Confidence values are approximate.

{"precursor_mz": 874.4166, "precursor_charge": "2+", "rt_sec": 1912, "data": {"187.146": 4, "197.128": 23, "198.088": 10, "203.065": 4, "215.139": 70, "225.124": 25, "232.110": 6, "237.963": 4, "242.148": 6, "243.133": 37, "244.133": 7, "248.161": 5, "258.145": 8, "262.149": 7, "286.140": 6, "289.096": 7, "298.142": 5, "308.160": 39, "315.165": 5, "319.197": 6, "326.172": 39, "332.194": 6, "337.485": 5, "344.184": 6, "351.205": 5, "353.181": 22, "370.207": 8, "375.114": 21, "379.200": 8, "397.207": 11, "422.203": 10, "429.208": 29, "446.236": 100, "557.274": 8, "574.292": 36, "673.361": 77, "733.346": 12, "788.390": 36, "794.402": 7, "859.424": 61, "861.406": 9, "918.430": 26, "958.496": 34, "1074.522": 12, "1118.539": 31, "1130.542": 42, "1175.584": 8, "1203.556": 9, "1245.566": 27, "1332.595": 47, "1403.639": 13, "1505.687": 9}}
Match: ELQC(+57.02)VSLGQGQSENAK (confidence 90%)
Modifications: carbamidomethylation on C4; Theoretical neutral mass: 1746.8207 Da; Mass error: -1.2 ppm; Explained intensity: 26%; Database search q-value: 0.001; Protein match: Dynein heavy chain (LMXM_28_2880, E9B0B0); Position in protein: 3645-3660; Species: Leishmania mexicana; Measured neutral mass: 1746.819 Da; Order not fixed by the main ion series: E1-L2, Q3-V5, S6-L7, G10-E13, N14-K16
Matched peaks: y3 (332.194) | y7 (733.346) | y8 (861.406) | y9 (918.430) | y11 (1118.539) | y14 (1505.687) | b2 (243.133) | y3-NH3 (315.165) | y8-H2O++ (422.203) | b2-H2O (225.124) | b3-H2O (353.181) | a2 (215.139) | internal-SLG (258.145)
Likely also present: ELTASDGDVADVQPSSR, charge 2, m/z 873.91; its peaks: y2 (262.149) | y4 (446.236) | y5 (574.292) | y6 (673.361) | y7 (788.390) | y8 (859.424) | y9 (958.496) | y11 (1130.542) | y12 (1245.566) | y13 (1332.595) | y14 (1403.639)

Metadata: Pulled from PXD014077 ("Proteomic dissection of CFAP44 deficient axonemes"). Origin (species): Leishmania mexicana MHOM/GT/2001/U1103. Conditions of this sample: strain: MHOM/GT/2001/U1103 Cas9 T7; material: flagellar skeletons (axonemes) of promastigotes; genotype: parental (Cas9 T7); extract: detergent- and salt-insoluble flagellar skeleton fraction. Peptides were generated by digestion with trypsin. Instrument = Q Exactive; fragmentation = HCD.